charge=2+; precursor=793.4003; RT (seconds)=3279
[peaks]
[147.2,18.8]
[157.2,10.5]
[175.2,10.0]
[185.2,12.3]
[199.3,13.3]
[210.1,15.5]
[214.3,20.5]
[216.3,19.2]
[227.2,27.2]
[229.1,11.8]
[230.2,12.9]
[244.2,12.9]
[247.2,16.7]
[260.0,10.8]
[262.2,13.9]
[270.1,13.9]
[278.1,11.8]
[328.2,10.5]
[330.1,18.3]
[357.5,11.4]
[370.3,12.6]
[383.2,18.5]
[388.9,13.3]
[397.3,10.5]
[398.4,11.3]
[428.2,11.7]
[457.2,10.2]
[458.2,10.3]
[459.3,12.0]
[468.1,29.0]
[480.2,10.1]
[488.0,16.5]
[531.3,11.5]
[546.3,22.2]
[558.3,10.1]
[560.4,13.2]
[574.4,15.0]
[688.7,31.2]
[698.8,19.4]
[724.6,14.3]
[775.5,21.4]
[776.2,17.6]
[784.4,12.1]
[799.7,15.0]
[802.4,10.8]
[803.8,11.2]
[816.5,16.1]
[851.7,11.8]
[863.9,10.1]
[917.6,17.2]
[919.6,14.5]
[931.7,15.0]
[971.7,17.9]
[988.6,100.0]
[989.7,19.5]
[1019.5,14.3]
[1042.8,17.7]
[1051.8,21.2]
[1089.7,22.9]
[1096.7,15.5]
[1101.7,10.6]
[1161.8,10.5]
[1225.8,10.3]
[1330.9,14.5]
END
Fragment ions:
ion	m/z
y(1)	175.2
y(2)	262.2
y(6)	560.4
y(7)	688.7
y(8)	816.5
y(9)	931.7
y(10)	988.6
y(11)	1101.7
y(13)	1330.9
b(2)	157.2
b(4)	370.3
y(2)-H2O	244.2
p-H2O 2+	784.4
y(10) isotope	989.7
Ranking:
  GVVNDLGDQQGGLASR (confidence 99%)
Modified residues: none
Formula: C64H108N22O25
Calculated monoisotopic mass: 1584.7856 Da
Error: +0.3 ppm
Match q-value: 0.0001
Species: Deinococcus radiodurans
Residues whose order the peaks leave open: G1-V2, G11-A14

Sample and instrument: Digestion of the proteins employed trypsin. Fragmentation by HCD. Fragment m/z values are accurate only to about 0.5.